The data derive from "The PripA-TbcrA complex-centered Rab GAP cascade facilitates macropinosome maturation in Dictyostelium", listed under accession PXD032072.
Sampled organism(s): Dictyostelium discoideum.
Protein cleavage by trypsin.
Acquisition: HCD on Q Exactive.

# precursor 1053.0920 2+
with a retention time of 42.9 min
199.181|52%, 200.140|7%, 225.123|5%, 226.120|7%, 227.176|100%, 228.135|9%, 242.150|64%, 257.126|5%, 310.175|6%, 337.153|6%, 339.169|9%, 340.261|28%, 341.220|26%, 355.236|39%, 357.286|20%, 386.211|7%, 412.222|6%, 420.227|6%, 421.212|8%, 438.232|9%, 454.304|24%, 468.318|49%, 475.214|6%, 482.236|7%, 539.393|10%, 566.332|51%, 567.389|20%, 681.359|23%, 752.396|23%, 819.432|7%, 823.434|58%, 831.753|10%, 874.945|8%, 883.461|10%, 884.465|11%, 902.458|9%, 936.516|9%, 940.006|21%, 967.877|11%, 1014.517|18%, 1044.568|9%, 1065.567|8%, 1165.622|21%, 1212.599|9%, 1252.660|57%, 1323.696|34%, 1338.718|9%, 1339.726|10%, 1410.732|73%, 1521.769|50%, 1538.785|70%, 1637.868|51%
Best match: LLLQVQSASTQIAADKQYK
Certainty: high
PTMs: none; Formula: C93H157N25O30; Matched intensity: 86%; Cleavages seen: 15 of 18; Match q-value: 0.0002; Taxon: Dictyostelium discoideum; Measured neutral mass: 2104.169 Da
Fragment assignments: 199.181 is a2 | 200.140 is int(QV-CO) | 227.176 is b2 | 228.135 is int(QV) | 242.150 is int(LQ) | 310.175 is y2 | 340.261 is b3 | 341.220 is int(LQV) | 355.236 is int(LLQ) | 420.227 is y3-H2O | 421.212 is y3-NH3 | 438.232 is y3 | 454.304 is int(LLQV) | 468.318 is b4 | 539.393 is a5 | 566.332 is y4 | 567.389 is b5 | 681.359 is y5 | 752.396 is y6 | 819.432 is y15++ | 823.434 is y7 | 874.945 is y16-NH3++ | 883.461 is y16++ | 936.516 is y8 | 940.006 is y17++ | 1044.568 is precursor-NH3++ | 1165.622 is y10 | 1252.660 is y11 | 1323.696 is y12 | 1410.732 is y13 | 1521.769 is y14-NH3 | 1538.785 is y14 | 1637.868 is y15